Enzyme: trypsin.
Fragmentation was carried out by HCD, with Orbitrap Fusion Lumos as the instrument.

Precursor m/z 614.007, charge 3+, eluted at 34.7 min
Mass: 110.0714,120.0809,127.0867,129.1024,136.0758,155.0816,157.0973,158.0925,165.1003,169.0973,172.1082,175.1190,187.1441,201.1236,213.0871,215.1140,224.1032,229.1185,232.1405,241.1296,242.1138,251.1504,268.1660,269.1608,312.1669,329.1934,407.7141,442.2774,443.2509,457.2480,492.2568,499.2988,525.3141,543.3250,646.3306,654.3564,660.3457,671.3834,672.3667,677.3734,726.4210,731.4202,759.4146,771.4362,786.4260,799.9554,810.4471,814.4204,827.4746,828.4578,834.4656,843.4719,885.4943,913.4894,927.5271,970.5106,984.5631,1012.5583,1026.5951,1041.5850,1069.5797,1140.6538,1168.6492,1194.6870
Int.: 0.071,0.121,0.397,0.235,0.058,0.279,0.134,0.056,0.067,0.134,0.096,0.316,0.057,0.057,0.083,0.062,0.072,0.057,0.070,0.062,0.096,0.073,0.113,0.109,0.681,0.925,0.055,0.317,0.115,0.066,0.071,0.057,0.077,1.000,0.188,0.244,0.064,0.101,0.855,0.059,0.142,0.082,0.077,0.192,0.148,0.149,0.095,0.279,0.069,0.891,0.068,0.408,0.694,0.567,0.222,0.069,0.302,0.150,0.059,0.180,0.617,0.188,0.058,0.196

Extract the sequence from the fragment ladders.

The 3+ precursor ion, m/z 614.007, has neutral mass 1838.999 Da.

y-ion ladder, read starting at the C-terminus, from H2O plus a proton (19.018):
y1 175.1190: +156.1012 = R
y2 232.1405: +57.0215 = G
y3 329.1934: +97.0529 = P
y4 442.2774: +113.0840 = L/I
y5 543.3250: +101.0476 = T
y6 672.3667: +129.0417 = maybe E
y7 771.4362: +99.0695 = V
y8 828.4578: +57.0216 = G
y9 927.5271: +99.0693 = V
y10 1026.5951: +99.0680 = V
y12 1194.6870: +168.0919 = a mass that would fit A + P
Mass difference, last y ion to MH+: 645.32 = an open gap

b series, N-terminal end first, starting from the mass of a proton (1.007):
b2 155.0816: +154.0743 = a mass that would fit G + P
b3 242.1138: +87.0322 = S
b(n) 646.3306: +404.2168 = an open gap
b(n) 814.4204: +168.0898 = a mass that would fit A + P
b(n) 913.4894: +99.0690 = V
b(n) 1012.5583: +99.0689 = V
b(n) 1069.5797: +57.0214 = G
b(n) 1168.6492: +99.0695 = V

Reading, N- to C-terminus: [154.0743 Da]S[404.2168 Da][168.0898 Da]VVGV[129.0417 Da]TLPGR (unresolved stretches are given as masses). L is written for L/I.

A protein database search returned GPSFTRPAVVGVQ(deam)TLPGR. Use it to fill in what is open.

154.0743 Da is GP, whose residues add up to 154.074.
404.2168 Da is FTR, whose residues add up to 404.217.
168.0898 Da is PA, whose residues add up to 168.090.
129.0417 Da is Q(deam), whose residues add up to 129.043.
The peptide's calculated mass is 1839.000 Da.

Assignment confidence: 99%
Annotated peaks:
F immonium	120.0809
a2	127.0867
int(VG-CO)	129.1024
b2	155.0816
int(VG)	157.0973
y1-NH3	158.0925
y3^2	165.1003
int(PA)	169.0973
y1	175.1190
int(VQ(deam)-CO)	201.1236
y2-NH3	215.1140
b3-H2O	224.1032
int(VQ(deam))	229.1185
y2	232.1405
b3	242.1138
int(PAV)	268.1660
y3-NH3	312.1669
y3	329.1934
b8^2	407.7141
y4	442.2774
int(VQ(deam)TL)	443.2509
b9^2	457.2480
int(SFTR)	492.2568
y5-H2O	525.3141
y5	543.3250
b6	646.3306
y6-H2O	654.3564
y6	672.3667
y14^2	726.4210
y7	771.4362
a8	786.4260
y15^2	799.9554
y8-H2O	810.4471
b8	814.4204
y8	828.4578
y16-H2O^2	834.4656
y16^2	843.4719
a9	885.4943
b9	913.4894
y9	927.5271
a10	984.5631
b10	1012.5583
y10	1026.5951
a11	1041.5850
b11	1069.5797
a12	1140.6538
b12	1168.6492
y12	1194.6870